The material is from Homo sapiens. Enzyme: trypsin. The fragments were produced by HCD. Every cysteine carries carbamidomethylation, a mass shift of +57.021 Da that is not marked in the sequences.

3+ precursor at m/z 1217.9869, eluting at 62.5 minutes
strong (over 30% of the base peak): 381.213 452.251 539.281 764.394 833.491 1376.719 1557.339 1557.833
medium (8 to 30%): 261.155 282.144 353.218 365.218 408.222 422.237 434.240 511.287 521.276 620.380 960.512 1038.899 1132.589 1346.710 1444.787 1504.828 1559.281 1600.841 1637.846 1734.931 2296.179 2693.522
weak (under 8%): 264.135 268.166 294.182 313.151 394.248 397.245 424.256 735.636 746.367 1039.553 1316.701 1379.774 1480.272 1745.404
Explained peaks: 261.155 -> y2 +NK, 408.222 -> y3 +F, 620.380 -> y5 +VL, 833.491 -> y8 +GGV, 1132.589 -> y11 +PSD, 1376.719 -> y13 +PF, 1504.828 -> y14 +K, 2296.179 -> y22, 1346.710 -> y26^2, 1444.787 -> y28^2 +PV, 1480.272 -> y29^2 +A, 1557.339 -> y31^2 +PG, 1600.841 -> y32^2 +S, 282.144 -> b3 +SPP, 381.213 -> b4 +V, 452.251 -> b5 +A, 539.281 -> b6 +S, 764.394 -> b9 +PGA, 960.512 -> b11 +PV, 264.135 -> b3-H2O, 434.240 -> b5-H2O, 521.276 -> b6-H2O, 1039.553 -> b12-H2O, 1557.833 -> b33-NH3^2, 353.218 -> a4, 424.256 -> a5, 511.287 -> a6, 268.166 -> internal-PVA, 294.182 -> internal-PPV, 313.151 -> internal-ASPG, 365.218 -> internal-PPVA, 397.245 -> internal-VPSL, 422.237 -> internal-PGAPV
Candidate sequences: {"SPPVASPGAPVPSLVSFSAGLTQKPFPSDGGVVLFNK": 0.90}
Formula: C169H263N41O49; Mass error: +1.1 ppm; Source protein: EMILIN-2 (EMILIN2, Q9BXX0); Position in protein: 892-928; Organism: Homo sapiens; Precursor neutral mass: 3650.939 Da